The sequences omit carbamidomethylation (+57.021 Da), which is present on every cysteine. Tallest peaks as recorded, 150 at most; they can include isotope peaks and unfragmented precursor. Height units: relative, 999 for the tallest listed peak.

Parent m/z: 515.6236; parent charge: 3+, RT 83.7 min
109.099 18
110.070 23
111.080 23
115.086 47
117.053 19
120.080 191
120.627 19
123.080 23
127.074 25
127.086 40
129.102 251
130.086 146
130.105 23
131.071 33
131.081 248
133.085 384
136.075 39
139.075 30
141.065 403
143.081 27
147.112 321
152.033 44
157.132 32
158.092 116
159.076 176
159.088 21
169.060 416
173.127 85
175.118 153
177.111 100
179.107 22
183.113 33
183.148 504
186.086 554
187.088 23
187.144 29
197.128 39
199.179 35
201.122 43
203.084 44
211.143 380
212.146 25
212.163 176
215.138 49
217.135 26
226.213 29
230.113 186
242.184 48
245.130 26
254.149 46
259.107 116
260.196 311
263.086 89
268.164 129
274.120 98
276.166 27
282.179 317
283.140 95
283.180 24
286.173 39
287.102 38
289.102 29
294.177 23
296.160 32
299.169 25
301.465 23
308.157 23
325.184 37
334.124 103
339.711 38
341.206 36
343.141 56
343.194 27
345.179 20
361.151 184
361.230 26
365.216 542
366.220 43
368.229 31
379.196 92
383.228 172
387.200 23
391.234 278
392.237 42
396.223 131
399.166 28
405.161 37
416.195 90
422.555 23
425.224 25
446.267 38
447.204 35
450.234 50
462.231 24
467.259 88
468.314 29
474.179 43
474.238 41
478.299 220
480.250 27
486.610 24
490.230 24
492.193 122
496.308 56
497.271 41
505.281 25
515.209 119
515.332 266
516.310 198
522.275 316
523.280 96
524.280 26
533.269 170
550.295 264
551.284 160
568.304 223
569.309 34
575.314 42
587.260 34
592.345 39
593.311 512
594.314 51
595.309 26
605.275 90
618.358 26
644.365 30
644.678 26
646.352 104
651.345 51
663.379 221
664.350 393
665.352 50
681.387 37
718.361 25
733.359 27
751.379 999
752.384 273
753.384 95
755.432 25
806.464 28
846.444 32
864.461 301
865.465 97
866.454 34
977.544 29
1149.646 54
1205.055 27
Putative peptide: ANPLATILSAAMMLK
Probability: 99%
Other candidates: n/a
Formula: C68H121N17O19S2 | Calculated monoisotopic mass: 1543.8466 Da | Matched intensity: 69% | Residues the ladder does not order: A1-N2
Interpreted peaks: 115.086 is internal AA-CO; 129.102 is y1-H2O; 130.086 is y1-NH3; 130.105 is y1-H2O isotope; 131.081 is internal SA-CO; 141.065 is internal SA-H2O; 143.081 is internal AA; 147.112 is y1; 158.092 is a2; 159.076 is internal SA; 169.060 is b2-NH3; 173.127 is internal LS-CO; 183.113 is internal LS-H2O; 183.148 is internal PL-CO; 186.086 is b2; 187.088 is b2 isotope; 187.144 is internal TI-CO; 197.128 is internal TI-H2O; 201.122 is internal LS; 203.084 is internal AM; 211.143 is internal PL; 212.146 is internal PL isotope; 215.138 is internal TI; 217.135 is internal ML-CO; 230.113 is internal SAA; 242.184 is y2-H2O; 245.130 is internal ML; 260.196 is y2; 263.086 is internal MM; 268.164 is internal LAT-H2O; 274.120 is internal AAM; 282.179 is internal PLA; 283.140 is b3; 283.180 is internal PLA isotope; 286.173 is internal LAT; 325.184 is internal NPL; 334.124 is internal AMM; 343.194 is internal LSAA; 361.151 is internal SAAM; 368.229 is a4; 379.196 is b4-NH3; 383.228 is internal PLAT; 391.234 is y3; 392.237 is y3 isotope; 396.223 is b4; 405.161 is internal AAMM; 447.204 is internal AMML; 450.234 is b5-NH3; 467.259 is b5; 496.308 is internal PLATI; 522.275 is y4; 523.280 is y4 isotope; 524.280 is y4 2nd isotope; 550.295 is b6-H2O; 551.284 is b6-NH3; 568.304 is b6; 569.309 is b6 isotope; 575.314 is y11^2; 593.311 is y5; 594.314 is y5 isotope; 663.379 is b7-H2O; 664.350 is y6; 665.352 is y6 isotope; 681.387 is b7; 751.379 is y7; 752.384 is y7 isotope; 753.384 is y7 2nd isotope; 846.444 is y8-H2O; 864.461 is y8; 865.465 is y8 isotope; 977.544 is y9

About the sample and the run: Sample source (organism): Moorella thermoacetica ATCC 39073. The digesting enzyme was trypsin. The peptide ions were fragmented by HCD; the mass spectrometer was Exactive Plus.